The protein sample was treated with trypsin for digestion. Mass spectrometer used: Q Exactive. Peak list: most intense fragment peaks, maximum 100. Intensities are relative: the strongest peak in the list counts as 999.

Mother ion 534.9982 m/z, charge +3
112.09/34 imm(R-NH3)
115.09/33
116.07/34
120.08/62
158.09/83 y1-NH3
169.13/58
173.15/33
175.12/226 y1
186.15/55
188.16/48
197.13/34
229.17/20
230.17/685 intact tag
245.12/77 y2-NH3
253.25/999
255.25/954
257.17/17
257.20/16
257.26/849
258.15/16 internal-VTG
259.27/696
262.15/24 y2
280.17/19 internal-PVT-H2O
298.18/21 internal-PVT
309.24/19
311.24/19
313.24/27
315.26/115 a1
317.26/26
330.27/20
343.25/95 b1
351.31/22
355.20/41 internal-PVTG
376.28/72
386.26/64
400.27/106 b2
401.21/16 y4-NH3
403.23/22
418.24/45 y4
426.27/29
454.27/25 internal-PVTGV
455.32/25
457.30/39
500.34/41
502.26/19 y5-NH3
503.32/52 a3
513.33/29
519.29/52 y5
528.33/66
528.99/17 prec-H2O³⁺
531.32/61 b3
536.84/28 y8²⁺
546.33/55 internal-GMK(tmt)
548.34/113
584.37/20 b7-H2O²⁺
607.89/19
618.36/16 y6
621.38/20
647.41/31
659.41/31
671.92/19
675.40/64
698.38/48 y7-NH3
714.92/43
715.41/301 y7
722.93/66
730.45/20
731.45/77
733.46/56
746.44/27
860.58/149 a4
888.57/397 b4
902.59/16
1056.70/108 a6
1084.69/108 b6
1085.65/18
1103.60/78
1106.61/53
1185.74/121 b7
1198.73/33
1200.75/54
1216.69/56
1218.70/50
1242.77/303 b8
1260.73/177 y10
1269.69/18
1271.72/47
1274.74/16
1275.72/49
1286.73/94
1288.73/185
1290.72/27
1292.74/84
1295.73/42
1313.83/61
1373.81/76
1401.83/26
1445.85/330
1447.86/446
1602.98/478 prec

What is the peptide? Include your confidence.
(tmt)-LGMK(tmt)PVTGVSR
Probability: 99%
Runners-up: none